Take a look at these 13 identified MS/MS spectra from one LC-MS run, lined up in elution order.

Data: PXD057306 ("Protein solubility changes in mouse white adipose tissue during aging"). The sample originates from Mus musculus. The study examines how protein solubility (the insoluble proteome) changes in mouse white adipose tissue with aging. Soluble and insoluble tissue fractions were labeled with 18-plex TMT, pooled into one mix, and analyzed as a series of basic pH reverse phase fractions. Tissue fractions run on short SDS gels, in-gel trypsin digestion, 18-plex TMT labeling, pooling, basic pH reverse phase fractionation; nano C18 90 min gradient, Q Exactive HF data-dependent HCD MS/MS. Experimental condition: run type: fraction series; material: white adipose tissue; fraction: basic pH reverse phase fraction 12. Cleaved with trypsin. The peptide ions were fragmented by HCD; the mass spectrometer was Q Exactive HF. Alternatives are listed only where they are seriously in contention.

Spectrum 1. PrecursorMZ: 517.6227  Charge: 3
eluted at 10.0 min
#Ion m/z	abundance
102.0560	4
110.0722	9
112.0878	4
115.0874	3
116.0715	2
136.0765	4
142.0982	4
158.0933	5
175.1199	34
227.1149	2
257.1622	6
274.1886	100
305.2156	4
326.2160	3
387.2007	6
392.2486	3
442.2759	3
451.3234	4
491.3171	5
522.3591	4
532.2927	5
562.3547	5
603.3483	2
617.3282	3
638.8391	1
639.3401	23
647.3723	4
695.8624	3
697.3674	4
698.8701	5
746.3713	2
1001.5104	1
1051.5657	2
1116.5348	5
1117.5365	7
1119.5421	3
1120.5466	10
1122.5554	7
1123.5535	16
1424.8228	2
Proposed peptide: (tmtpro)-SVASREEVDVR, 0.99
Assigned peaks:
175.12 → y1
274.19 → y2
617.33 → y5
746.37 → y6
392.25 → b1
491.32 → b2
562.35 → b3
532.29 → b7++
639.34 → b9++
158.09 → y1-NH3
257.16 → y2-NH3
102.06 → E immonium
112.09 → R-NH3 immonium
305.22 → intact tag

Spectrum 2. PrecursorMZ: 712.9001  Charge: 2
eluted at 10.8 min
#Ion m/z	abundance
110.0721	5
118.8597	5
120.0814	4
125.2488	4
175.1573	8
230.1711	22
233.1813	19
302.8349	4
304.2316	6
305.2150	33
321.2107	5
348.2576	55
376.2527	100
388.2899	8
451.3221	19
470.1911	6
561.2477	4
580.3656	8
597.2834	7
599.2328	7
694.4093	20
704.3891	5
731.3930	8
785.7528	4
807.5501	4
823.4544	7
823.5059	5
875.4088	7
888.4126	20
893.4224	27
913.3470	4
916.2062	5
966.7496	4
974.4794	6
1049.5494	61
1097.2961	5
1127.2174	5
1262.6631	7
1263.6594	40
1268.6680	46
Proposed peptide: (tmtpro)-APEENEK(tmtpro), 0.98
Assigned peaks:
451.32 → y1
580.37 → y2
694.41 → y3
823.45 → y4
1049.55 → y6
376.25 → b1
731.39 → b4
974.48 → b6
348.26 → a1
704.39 → precursor-NH3++
470.19 → internal PEEN
599.23 → internal PEENE
305.22 → intact tag

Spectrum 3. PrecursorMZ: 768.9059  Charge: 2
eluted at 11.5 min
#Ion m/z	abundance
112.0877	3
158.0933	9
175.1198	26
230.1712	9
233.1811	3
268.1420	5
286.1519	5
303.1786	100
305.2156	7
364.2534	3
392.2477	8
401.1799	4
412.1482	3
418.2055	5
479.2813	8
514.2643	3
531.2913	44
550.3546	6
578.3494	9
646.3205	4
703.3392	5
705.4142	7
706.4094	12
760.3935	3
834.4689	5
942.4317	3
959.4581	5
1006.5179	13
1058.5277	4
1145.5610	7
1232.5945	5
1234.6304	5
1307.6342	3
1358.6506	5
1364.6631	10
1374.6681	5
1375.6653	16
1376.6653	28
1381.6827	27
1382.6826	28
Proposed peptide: (tmtpro)-SSVQQGDLDGAR, 0.99
Assigned peaks:
175.12 → y1
303.18 → y3
418.21 → y4
531.29 → y5
646.32 → y6
703.34 → y7
959.46 → y9
1058.53 → y10
1145.56 → y11
392.25 → b1
479.28 → b2
578.35 → b3
706.41 → b4
834.47 → b5
1006.52 → b7
1234.63 → b9
158.09 → y1-NH3
286.15 → y3-NH3
401.18 → y4-NH3
514.26 → y5-NH3
942.43 → y9-NH3
364.25 → a1
550.35 → a3
760.39 → precursor-NH3++
112.09 → R-NH3 immonium
305.22 → intact tag

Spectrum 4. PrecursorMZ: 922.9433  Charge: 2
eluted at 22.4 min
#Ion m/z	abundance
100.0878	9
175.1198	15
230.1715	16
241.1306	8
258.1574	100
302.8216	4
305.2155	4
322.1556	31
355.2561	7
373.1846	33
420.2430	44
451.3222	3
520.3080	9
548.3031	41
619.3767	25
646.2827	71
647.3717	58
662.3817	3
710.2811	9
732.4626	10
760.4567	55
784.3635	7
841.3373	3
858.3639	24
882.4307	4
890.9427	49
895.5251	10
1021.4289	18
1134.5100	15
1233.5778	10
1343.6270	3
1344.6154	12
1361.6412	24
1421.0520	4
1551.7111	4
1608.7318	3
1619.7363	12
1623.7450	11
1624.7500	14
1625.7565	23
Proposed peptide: (tmtpro)-DQVIYPDSADDM(ox)R, 0.99
Assigned peaks:
175.12 → y1
322.16 → y2
710.28 → y6
420.24 → b1
548.30 → b2
647.37 → b3
760.46 → b4
258.16 → y2-CH4SO
373.18 → y3-CH4SO
646.28 → y6-CH4SO
858.36 → y8-CH4SO
1021.43 → y9-CH4SO
1134.51 → y10-CH4SO
1233.58 → y11-CH4SO
1361.64 → y12-CH4SO
520.31 → a2
619.38 → a3
732.46 → a4
890.94 → precursor-CH4SO++
305.22 → intact tag

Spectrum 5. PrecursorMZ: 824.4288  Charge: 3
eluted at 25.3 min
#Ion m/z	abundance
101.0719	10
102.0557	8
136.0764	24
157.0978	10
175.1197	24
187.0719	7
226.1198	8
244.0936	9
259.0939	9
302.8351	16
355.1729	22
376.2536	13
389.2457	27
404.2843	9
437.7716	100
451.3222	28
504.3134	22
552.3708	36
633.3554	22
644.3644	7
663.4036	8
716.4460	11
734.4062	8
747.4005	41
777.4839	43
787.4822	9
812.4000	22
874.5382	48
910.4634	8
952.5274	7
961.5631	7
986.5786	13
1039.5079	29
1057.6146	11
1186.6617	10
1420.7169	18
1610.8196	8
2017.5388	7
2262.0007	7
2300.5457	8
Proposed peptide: (tmtpro)-AQENYEGGEEVSPPQTK(tmtpro), 0.99
Assigned peaks:
451.32 → y1
552.37 → y2
777.48 → y4
389.25 → y4++
874.54 → y5
437.77 → y5++
961.56 → y6
376.25 → b1
504.31 → b2
633.36 → b3
747.40 → b4
910.46 → b5
1039.51 → b6
663.40 → y3-NH3
187.07 → internal EG
226.12 → internal PQ
244.09 → internal EN
259.09 → internal EE
101.07 → Q immonium
102.06 → E immonium
136.08 → Y immonium

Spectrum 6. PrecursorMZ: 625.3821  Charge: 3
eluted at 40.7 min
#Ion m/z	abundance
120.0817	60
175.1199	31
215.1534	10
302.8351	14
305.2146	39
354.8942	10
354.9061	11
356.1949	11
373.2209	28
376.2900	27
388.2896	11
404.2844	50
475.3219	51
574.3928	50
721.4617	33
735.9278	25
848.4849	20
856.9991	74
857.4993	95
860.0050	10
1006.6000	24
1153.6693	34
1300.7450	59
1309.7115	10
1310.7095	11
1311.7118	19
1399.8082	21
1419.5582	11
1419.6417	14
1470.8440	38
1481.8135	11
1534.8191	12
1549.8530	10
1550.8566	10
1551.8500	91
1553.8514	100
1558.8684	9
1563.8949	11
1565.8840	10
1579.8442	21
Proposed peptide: (tmtpro)-VAVFFSNK(tmtpro)PTR, 0.99
Assigned peaks:
175.12 → y1
373.22 → y3
1006.60 → y6
1153.67 → y7
1300.75 → y8
1399.81 → y9
1470.84 → y10
735.93 → y10++
404.28 → b1
475.32 → b2
574.39 → b3
721.46 → b4
356.19 → y3-NH3
376.29 → a1
120.08 → F immonium
305.21 → intact tag

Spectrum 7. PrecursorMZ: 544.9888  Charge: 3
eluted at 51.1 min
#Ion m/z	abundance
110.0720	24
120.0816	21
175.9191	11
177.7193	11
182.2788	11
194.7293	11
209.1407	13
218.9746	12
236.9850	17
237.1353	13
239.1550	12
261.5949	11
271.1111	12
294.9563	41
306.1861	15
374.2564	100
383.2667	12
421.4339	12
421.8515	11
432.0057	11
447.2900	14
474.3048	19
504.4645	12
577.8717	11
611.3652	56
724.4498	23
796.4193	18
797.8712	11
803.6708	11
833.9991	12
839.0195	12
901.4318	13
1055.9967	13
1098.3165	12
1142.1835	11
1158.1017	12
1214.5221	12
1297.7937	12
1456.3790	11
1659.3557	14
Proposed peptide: (tmtpro)-AAFDSLLHVTVR, 0.90
Assigned peaks:
474.30 → y4
611.37 → y5
306.19 → y5++
724.45 → y6
447.29 → b2
796.42 → b5
110.07 → H immonium
120.08 → F immonium

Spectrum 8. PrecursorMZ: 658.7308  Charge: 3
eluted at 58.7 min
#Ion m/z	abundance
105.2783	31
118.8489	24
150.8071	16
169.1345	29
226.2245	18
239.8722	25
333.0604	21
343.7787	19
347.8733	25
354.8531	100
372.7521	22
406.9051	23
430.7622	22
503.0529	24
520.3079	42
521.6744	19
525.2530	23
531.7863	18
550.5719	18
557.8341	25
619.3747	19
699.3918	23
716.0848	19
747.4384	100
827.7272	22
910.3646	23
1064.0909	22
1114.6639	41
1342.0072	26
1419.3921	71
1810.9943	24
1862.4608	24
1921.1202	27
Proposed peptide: (tmtpro)-QSVQIPVFVMIRPR, 0.90
Assigned peaks:
1114.66 → y9
557.83 → y9++
520.31 → b2
619.37 → b3
747.44 → b4

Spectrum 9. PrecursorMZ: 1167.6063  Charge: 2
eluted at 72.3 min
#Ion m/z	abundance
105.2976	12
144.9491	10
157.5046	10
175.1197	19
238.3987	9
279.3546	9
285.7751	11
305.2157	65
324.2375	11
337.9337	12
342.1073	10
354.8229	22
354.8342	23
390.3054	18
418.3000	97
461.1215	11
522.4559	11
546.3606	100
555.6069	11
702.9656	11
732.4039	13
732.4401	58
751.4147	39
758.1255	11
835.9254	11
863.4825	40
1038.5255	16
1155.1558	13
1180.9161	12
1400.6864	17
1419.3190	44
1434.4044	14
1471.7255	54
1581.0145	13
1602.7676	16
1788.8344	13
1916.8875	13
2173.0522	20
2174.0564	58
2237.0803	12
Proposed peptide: (tmtpro)-LQWMAGGTFTGEALQYTR, 0.90
Assigned peaks:
175.12 → y1
751.41 → y6
1038.53 → y9
1400.69 → y13
1471.73 → y14
1602.77 → y15
1788.83 → y16
418.30 → b1
546.36 → b2
732.44 → b3
863.48 → b4
390.31 → a1
305.22 → intact tag

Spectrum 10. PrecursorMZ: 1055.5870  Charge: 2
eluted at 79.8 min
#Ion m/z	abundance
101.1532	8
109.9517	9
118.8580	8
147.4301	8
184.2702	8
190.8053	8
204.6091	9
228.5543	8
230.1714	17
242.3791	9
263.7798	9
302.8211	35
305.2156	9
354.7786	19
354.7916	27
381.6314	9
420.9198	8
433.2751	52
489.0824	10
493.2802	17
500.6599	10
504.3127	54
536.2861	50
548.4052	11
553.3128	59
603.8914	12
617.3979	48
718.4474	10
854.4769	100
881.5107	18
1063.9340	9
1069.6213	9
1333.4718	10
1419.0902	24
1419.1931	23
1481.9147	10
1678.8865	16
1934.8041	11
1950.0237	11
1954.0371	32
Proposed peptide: (tmtpro)-QALTYFLDITSPPSPR, 0.90
Assigned peaks:
553.31 → y5
854.48 → y8
433.28 → b1
504.31 → b2
617.40 → b3
718.45 → b4
881.51 → b5
536.29 → y5-NH3
305.22 → intact tag

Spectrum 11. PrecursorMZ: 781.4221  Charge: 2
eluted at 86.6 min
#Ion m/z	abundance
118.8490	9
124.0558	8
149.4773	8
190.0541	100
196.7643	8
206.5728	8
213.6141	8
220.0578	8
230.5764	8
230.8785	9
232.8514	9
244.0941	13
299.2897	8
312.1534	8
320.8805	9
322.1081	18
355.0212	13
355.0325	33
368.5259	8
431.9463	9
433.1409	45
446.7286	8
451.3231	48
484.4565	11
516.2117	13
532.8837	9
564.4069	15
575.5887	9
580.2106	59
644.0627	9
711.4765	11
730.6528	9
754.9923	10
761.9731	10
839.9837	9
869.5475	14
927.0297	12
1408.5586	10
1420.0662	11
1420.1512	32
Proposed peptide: (ac)-M(ox)DQFISAFLK(tmtpro), 0.99
Assigned peaks:
451.32 → y1
564.41 → y2
711.48 → y3
869.55 → y5
190.05 → b1
433.14 → b3
580.21 → b4
516.21 → b4-CH4SO
244.09 → internal DQ

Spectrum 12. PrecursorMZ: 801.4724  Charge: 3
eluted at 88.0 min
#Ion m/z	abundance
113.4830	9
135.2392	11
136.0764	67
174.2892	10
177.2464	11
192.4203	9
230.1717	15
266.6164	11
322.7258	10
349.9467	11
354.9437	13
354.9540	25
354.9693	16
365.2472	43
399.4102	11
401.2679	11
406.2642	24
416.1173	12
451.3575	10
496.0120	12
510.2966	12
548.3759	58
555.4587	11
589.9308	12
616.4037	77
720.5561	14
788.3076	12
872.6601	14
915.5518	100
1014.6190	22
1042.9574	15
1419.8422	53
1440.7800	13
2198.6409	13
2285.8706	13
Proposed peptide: (tmtpro)-TPLIADVYYIVGGTSPK(tmtpro), 0.90
Assigned peaks:
548.38 → y2
406.26 → b1
616.40 → b3
915.55 → b6
1014.62 → b7
510.30 → internal PLIAD
136.08 → Y immonium

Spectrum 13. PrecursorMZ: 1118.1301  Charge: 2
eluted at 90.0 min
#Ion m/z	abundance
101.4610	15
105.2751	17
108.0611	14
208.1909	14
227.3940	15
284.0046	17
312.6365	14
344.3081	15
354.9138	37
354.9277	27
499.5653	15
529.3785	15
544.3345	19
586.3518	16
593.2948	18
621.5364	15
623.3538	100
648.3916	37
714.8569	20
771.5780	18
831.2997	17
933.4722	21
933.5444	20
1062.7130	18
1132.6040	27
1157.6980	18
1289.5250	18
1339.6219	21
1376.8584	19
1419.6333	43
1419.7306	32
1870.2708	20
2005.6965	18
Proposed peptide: (tmtpro)-ITEVWGIPSPIDTVFTR, 0.90
Assigned peaks:
623.35 → y5
1132.60 → y10
648.39 → b3
933.54 → b5